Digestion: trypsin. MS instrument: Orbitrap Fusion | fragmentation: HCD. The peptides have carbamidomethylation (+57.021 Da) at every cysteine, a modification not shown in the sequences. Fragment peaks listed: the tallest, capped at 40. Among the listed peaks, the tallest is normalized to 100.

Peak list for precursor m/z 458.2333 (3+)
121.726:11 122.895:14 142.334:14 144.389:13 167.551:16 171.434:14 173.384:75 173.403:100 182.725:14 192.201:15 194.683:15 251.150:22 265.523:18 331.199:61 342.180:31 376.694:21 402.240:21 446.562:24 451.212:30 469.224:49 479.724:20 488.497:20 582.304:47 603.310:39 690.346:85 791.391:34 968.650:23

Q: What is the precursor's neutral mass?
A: 1371.678 Da, where the mass equals 3 times (m/z − 1.00728).

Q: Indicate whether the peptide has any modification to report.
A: Yes, dioxidation on W3.

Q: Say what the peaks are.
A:
ion	m/z
y3+	331.199
y4+	402.240
y6+	603.310
y7+	690.346
y8+	791.391
b2+	251.150
b3+	469.224
b4+	582.304
b5++	342.180
b3-H2O+	451.212
b6-H2O++	376.694

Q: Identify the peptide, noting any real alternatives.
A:
  HLW(diox)ITSSNAPSK: 0.90

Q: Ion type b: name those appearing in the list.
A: b2, b3, b4 and b5.